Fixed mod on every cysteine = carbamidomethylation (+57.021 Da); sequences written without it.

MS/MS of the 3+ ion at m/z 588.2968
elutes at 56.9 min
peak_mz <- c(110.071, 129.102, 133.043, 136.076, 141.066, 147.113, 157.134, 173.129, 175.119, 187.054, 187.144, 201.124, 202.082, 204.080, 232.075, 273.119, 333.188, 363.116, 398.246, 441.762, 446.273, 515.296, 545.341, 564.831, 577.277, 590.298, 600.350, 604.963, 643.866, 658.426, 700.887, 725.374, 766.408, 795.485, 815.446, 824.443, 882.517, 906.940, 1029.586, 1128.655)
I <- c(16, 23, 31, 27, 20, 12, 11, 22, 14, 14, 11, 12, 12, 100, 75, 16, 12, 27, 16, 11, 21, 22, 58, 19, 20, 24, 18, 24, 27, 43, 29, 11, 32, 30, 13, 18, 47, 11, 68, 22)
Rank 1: CAMNSAVFSHIVLASR
Reliability: almost certain
PTMs: only the fixed ones | Theoretical neutral mass: 1761.8654 Da | Matched intensity: 74% | From protein: Saccharopine dehydrogenase, putative (SMUL_2982, A0AA86AR64) | Location: 20-35 | Residues whose order the peaks leave open: C1-A2, A14-S15
Ions assigned:
204.080,a_2
232.075,b_2
1029.586,y_9
545.341,y_5
882.517,y_8
658.426,y_6
766.408,y_14++
133.043,a_1
795.485,y_7
700.887,y_13++
363.116,b_3
643.866,y_12++
515.296,y_9++
1128.655,y_10
446.273,y_4
564.831,y_10++
600.350,y_11++
110.071,H immonium
398.246,y_7++
273.119,internal NSA
175.119,y_1
333.188,y_3
202.082,internal NS
441.762,y_8++

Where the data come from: Species in the dataset: Sulfurospirillum multivorans and Sulfurospirillum cavolei NBRC 109482. Sample details: material: cells; extract: crude extract, short SDS gel cleanup. Cleavage enzyme: trypsin. Measured on Orbitrap Fusion (HCD).